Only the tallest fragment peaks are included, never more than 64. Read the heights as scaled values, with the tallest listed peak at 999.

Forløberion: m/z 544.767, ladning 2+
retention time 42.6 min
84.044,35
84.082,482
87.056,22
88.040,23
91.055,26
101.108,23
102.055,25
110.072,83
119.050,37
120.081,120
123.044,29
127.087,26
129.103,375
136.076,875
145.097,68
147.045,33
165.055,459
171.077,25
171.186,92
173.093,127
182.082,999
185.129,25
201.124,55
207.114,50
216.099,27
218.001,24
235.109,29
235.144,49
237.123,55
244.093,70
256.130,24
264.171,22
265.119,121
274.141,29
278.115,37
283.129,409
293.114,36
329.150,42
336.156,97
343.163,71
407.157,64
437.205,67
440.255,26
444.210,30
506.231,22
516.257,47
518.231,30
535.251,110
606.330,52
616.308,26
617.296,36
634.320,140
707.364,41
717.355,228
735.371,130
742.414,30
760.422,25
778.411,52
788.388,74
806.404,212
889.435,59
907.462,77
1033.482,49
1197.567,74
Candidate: KYNEVTATY, probability 0.99
Modifications: none
Formula: C49H73N11O17
Calculated monoisotopic mass: 1087.5186 Da
Intensity explained: 72%
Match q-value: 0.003
Protein: MAP/microtubule affinity-regulating kinase 4 (MARK4, Q96L34)
Organism: Homo sapiens
Measured neutral mass: 1087.519 Da
Order not fixed by the main ion series: K1-E4
Fragment matches:
y(1)+: 182.08
y(2)+: 283.13
b(4)+: 535.25
b(5)+: 634.32
b(6)+: 735.37
b(7)+: 806.40
b(8)+: 907.46
y(2)-H2O+: 265.12
y(3)-H2O+: 336.16
y(4)-H2O+: 437.21
b(4)-NH3+: 518.23
b(5)-H2O+: 616.31
b(5)-NH3+: 617.30
b(6)-H2O+: 717.36
b(7)-H2O+: 788.39
b(8)-H2O+: 889.44
a(1)+: 101.11
a(2)+: 264.17
a(5)+: 606.33
a(7)+: 778.41
int TA-CO: 145.10
int TA: 173.09
int VT: 201.12
int NE-CO: 216.10
int NE: 244.09
int TAT-H2O: 256.13
int TAT: 274.14
int YN: 278.12
int NEV: 343.16
int YNE: 407.16
int NEVT: 444.21
immonium E-H2O: 84.04
immonium K-NH3: 84.08
immonium N: 87.06
immonium E: 102.06
immonium Y: 136.08

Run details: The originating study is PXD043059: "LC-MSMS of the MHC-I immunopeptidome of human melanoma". Sample species: Homo sapiens. Sample conditions: extract: MHC class I immunoprecipitated peptides. Sample preparation did not include digestion with a protease. The mass spectrometer used for acquisition was orbitrap.